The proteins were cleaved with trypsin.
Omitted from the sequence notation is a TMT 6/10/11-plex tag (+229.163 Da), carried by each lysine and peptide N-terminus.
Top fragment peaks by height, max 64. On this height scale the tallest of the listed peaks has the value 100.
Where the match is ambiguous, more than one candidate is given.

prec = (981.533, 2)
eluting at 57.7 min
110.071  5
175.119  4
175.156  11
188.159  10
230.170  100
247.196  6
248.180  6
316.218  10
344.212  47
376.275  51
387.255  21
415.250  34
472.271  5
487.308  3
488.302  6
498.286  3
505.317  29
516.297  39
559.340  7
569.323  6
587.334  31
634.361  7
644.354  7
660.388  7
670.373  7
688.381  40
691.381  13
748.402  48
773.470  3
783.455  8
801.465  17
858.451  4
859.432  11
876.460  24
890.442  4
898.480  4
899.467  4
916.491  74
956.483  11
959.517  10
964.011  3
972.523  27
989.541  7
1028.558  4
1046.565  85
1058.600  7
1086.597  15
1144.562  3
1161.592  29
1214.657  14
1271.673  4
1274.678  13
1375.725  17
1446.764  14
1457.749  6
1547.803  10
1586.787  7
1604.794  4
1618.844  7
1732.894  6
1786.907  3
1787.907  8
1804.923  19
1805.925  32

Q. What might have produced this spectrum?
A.
* NATATIN(deam)GLQGGEEK, 99%

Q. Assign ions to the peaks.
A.
y(1) 376.275
y(2) 505.317
y(3) 634.361
y(4) 691.381
y(5) 748.402
y(6) 876.460
y(7) 989.541
y(8) 1046.565
y(9) 1161.592
y(10) 1274.678
y(11) 1375.725
y(12) 1446.764
y(13) 1547.803
y(14) 1618.844
b(1) 344.212
b(2) 415.250
b(3) 516.297
b(4) 587.334
b(5) 688.381
b(6) 801.465
b(7) 916.491
b(9) 1086.597
b(10) 1214.657
b(11) 1271.673
b(13) 1457.749
b(14) 1586.787
y(2)-H2O 487.308
y(6)-H2O 858.451
y(6)-NH3 859.432
y(8)-H2O 1028.558
y(9)-NH3 1144.562
b(3)-H2O 498.286
b(4)-H2O 569.323
b(5)-H2O 670.373
b(6)-H2O 783.455
b(7)-H2O 898.480
b(7)-NH3 899.467
b(8)-NH3 956.483
a(1) 316.218
a(2) 387.255
a(3) 488.302
a(4) 559.340
a(5) 660.388
a(6) 773.470
a(9) 1058.600
prec-H2O^2 972.523
intact tag 230.170

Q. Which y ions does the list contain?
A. y1, y2, y3, y4, y5, y6, y7, y8, y9, y10, y11, y12, y13 and y14.